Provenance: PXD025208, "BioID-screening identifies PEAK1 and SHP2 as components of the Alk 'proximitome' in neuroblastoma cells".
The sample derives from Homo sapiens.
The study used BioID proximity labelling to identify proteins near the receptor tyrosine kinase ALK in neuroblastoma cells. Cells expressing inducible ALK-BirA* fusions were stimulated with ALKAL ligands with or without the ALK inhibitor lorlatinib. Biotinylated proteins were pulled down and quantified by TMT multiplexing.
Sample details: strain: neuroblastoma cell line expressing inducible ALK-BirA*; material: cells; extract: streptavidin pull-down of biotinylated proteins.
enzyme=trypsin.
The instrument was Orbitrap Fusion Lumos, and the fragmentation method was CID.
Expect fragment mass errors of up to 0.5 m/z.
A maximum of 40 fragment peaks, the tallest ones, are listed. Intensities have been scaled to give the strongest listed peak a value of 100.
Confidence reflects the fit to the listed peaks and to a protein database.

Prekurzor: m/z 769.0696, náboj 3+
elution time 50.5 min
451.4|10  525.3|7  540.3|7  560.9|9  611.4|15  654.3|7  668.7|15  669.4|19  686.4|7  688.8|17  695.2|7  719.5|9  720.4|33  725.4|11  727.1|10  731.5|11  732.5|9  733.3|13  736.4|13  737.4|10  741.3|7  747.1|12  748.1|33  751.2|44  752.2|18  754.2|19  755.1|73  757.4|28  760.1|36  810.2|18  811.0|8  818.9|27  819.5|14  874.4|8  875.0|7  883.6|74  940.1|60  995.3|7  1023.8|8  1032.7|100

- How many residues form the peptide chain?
  It has 18 residues.

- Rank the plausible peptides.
  - LQGQLEQGDDTAAERLEK[TMTpro]: 99%

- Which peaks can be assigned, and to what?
  y1 451.4 | y6²⁺ 525.3 | b5 540.3 | y7²⁺ 560.9 | y8²⁺ 611.4 | b6 669.4 | y16³⁺ 688.8 | y17³⁺ 731.5 | y11²⁺ 755.1 | y12²⁺ 818.9 | y13-H2O²⁺ 874.4 | y13²⁺ 883.6 | y14²⁺ 940.1 | y16-H2O²⁺ 1023.8 | y16²⁺ 1032.7

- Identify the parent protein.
  ATP-binding cassette sub-family F member 1 (ABCF1, Q8NE71), residues 397 to 414.

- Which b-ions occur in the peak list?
  b5 and b6.

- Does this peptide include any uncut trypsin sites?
  Yes, 1: after R15.

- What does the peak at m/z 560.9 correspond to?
  m/z 560.9 represents y7²⁺, namely the last 7 residues (AAERLEK), charge 2+.